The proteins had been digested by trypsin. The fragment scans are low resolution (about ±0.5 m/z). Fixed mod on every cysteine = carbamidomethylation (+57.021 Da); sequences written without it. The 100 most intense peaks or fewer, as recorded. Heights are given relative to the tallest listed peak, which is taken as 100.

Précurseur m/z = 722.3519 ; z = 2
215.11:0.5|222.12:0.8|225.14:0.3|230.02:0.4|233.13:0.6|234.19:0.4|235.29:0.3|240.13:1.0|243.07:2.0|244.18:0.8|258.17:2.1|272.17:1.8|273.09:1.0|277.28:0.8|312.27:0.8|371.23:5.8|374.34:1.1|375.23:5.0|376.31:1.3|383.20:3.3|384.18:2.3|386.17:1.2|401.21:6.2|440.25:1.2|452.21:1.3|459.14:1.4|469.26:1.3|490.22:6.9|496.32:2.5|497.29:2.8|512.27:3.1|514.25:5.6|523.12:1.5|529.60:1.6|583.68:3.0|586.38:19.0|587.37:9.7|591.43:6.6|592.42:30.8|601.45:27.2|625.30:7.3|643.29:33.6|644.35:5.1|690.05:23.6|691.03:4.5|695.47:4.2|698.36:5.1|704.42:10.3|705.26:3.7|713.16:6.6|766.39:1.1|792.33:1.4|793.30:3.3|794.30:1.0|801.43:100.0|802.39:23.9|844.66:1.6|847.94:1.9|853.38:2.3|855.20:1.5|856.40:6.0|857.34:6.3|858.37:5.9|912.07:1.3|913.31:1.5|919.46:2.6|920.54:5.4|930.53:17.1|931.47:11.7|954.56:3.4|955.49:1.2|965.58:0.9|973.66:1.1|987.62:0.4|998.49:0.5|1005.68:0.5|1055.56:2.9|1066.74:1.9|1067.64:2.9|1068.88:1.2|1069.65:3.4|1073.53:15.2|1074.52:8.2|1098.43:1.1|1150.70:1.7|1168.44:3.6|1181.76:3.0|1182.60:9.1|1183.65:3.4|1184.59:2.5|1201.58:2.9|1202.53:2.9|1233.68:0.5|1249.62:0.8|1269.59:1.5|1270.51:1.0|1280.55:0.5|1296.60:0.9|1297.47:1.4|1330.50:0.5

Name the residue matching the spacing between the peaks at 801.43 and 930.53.
The gap is 129.10, which matches glutamate (E), residue mass 129.04.

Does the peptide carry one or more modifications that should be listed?
Yes (methylation on E4).

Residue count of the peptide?
12 residues.

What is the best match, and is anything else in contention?
LEQE[Methyl]EPLTDAER
Estimated confidence: high, 90%

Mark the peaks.
y3: 375.23
y4: 490.22
y5: 591.43
y6: 704.42
y7: 801.43
y7 2+: 401.21
y8: 930.53
y9: 1073.53
y10: 1201.58
y10 2+: 601.45
b3: 371.23
b4: 514.25
b5: 643.29
b7: 853.38
b8: 954.56
b9: 1069.65
y9-H2O: 1055.56
y10-H2O 2+: 592.42
b4-H2O: 496.32
b4-NH3: 497.29
b5-H2O: 625.30
y3 iso1: 376.31
b5 iso1: 644.35
y6 iso1: 705.26
y7 iso1: 802.39
y8 iso1: 931.47
b8 iso1: 955.49
y9 iso1: 1074.52

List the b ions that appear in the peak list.
b3, b4, b5, b7, b8 and b9.

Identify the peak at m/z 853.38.
The annotation at m/z 853.38 is b7, which stands for the first 7 residues (LEQEEPL), charge 1+.